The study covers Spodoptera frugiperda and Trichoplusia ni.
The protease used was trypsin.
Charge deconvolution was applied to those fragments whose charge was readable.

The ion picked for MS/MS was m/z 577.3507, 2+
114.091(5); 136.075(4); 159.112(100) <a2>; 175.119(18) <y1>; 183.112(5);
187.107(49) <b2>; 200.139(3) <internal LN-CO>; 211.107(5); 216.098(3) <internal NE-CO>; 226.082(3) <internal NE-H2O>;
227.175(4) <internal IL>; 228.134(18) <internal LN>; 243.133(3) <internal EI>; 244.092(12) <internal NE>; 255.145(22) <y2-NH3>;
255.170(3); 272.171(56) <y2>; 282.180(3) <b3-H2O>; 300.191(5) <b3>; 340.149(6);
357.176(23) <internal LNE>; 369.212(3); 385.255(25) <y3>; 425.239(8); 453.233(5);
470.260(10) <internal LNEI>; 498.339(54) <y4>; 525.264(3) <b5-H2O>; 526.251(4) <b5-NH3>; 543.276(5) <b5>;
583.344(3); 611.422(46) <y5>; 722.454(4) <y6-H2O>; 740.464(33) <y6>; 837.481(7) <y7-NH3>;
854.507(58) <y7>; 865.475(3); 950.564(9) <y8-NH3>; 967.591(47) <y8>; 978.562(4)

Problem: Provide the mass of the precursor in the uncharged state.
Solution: Multiplying (m/z − 1.00728) by 2 gives a neutral mass of 1152.687 Da.

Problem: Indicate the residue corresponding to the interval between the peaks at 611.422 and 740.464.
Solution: A difference of 129.042 is observed; it matches glutamate (E), residue mass 129.043.

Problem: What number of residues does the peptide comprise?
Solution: Residue count: 10.

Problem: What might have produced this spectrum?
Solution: SVLNEILIPR, probability 99%

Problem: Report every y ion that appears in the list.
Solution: y1, y2, y3, y4, y5, y6, y7 and y8.